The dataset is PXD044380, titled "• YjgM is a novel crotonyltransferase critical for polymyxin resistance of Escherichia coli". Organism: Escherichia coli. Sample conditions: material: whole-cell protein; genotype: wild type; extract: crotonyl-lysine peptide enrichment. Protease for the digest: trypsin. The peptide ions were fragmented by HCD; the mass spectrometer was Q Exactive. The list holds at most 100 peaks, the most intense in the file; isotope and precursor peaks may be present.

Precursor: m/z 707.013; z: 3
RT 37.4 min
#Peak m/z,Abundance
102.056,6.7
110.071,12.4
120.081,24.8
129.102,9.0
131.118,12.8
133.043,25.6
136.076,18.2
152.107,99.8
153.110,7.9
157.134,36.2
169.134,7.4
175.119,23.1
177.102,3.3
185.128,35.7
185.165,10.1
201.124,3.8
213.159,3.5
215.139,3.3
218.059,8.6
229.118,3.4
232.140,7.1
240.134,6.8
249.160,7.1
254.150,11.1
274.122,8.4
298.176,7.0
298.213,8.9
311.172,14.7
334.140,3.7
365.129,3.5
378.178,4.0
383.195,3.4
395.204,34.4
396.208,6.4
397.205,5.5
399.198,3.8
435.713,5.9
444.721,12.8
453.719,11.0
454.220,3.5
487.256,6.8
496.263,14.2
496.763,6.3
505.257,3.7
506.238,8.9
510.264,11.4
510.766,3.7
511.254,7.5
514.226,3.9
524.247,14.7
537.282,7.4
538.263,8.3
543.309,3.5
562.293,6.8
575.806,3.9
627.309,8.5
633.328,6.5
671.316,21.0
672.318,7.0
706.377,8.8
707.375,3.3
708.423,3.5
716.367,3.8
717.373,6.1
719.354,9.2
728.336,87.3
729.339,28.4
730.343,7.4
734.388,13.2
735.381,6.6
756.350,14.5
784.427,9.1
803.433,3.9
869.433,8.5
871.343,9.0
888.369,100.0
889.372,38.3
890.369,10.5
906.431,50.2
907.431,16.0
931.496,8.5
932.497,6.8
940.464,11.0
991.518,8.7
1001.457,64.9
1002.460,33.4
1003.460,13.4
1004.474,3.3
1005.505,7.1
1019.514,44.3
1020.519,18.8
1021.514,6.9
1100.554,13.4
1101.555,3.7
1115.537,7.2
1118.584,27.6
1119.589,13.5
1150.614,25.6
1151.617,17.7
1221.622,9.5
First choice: EGTLHK[Crotonyl]GDIVLC[Carbamidomethyl]GFEYGR
Match confidence: very strong
Monoisotopic mass: 2118.0204 Da
Bond coverage: 12 of 17
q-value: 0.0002
Protein: Translation initiation factor IF-2 (infB, P0A706)
Species: Escherichia coli
Measured neutral mass: 2118.017 Da
Stretches of unproven order: E1-H5, G7-D8
Peak identities: 102.056 = a_1, 110.071 = immonium H, 120.081 = immonium F, 133.043 = immonium C(cam), 136.076 = immonium Y, 175.119 = y_1, 185.165 = internal IV-CO, 201.124 = internal DI-CO, 213.159 = internal IV, 215.139 = internal TL, 218.059 = internal C[Carbamidomethyl]G, 229.118 = internal DI, 232.140 = y_2, 254.150 = internal K[Crotonyl]G, 274.122 = internal LC[Carbamidomethyl], 334.140 = internal GFE, 365.129 = internal C[Carbamidomethyl]GF, 378.178 = y_3-NH3, 383.195 = b_4-H2O, 395.204 = y_3, 396.208 = y_3 13C, 453.719 = b_8++, 454.220 = b_8++ 13C, 506.238 = y_4-H2O, 510.264 = b_9++, 510.766 = b_9++ 13C, 524.247 = y_4, 538.263 = b_5, 671.316 = y_5, 672.318 = y_5 13C, 716.367 = b_6-H2O, 728.336 = y_6, 729.339 = y_6 13C, 730.343 = y_6 13C2, 734.388 = b_6, 871.343 = y_7-NH3, 888.369 = y_7, 889.372 = y_7 13C, 890.369 = y_7 13C2, 906.431 = b_8, 907.431 = b_8 13C, 991.518 = a_9, 1001.457 = y_8, 1002.460 = y_8 13C, 1003.460 = y_8 13C2, 1019.514 = b_9, 1020.519 = b_9 13C, 1021.514 = b_9 13C2, 1118.584 = b_10, 1119.589 = b_10 13C